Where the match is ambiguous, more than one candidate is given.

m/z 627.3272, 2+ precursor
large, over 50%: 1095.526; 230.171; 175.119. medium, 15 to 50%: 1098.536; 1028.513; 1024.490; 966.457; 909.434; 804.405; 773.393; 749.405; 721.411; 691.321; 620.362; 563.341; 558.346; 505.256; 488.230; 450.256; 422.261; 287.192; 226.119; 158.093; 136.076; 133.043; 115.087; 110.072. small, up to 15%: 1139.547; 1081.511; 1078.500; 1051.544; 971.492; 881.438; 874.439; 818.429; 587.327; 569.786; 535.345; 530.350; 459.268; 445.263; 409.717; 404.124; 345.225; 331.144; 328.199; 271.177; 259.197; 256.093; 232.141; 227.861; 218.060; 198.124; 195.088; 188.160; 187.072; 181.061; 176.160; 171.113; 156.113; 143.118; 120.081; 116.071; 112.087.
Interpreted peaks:
112.087 R-NH3 immonium
133.043 C(cam) immonium
136.076 Y immonium
143.118 LG-CO internal
158.093 y1-NH3
171.113 LG internal
175.119 y1
187.072 GE internal
218.060 C(+57.02)G internal
230.171 cleaved tag
259.197 a1
271.177 y2-NH3
287.192 b1
328.199 y3-NH3
331.144 C(+57.02)GI internal
345.225 y3
404.124 GEC(+57.02)G internal
422.261 a2
450.256 b2
488.230 y4-NH3
505.256 y4
535.345 a3
563.341 b3
620.362 b4
691.321 y6
721.411 a5
749.405 b5
804.405 y7
881.438 a6
909.434 b6
966.457 b7
Best candidate: (+229.16)-GYLGEC(+57.02)GIR (99%)
Theoretical neutral mass: 1252.6437 Da
Precursor mass error: -3.1 ppm
Share of listed intensity explained: 57%
Bond coverage: 8 of 8
Measured neutral mass: 1252.640 Da
Stretches of unproven order: none

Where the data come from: The sample material stems from Drosophila melanogaster. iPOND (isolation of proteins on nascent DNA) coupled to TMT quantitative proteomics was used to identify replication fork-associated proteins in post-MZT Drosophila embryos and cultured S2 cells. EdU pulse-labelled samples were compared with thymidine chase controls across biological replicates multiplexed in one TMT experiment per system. Experimental condition: extract: iPOND streptavidin pull-down of EdU-labelled nascent chromatin; multiplexed conditions: EdU pulse and thymidine chase replicates. Digested with trypsin. Dissociation method: HCD.